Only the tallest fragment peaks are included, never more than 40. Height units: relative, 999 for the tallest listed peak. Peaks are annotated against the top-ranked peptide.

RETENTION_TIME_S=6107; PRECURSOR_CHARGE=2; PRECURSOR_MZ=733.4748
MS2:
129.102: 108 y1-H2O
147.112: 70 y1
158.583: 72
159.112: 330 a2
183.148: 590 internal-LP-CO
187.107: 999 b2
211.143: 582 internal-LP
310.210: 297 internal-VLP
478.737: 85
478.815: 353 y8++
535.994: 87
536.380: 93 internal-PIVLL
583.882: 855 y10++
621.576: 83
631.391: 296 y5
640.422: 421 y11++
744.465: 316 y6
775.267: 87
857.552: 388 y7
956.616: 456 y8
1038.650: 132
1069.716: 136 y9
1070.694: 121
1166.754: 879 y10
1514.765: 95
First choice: SVLPIVLLNTLRK 99%
Molecular formula: C68H124N18O17
Theoretical neutral mass: 1464.9392 Da
Mass error: -2.8 ppm
Organism: Saccharomyces cerevisiae

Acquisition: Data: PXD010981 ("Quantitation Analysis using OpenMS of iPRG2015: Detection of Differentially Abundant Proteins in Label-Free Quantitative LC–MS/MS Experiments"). The sample was taken from Saccharomyces cerevisiae. Recorded for this sample: strain: S288c (ATCC 204508); material: tryptic digest of whole cells with spiked-in protein digests; spike-in mixture: sample 1. Protein cleavage by trypsin. Instrument used: Q Exactive. Fragmentation used: HCD.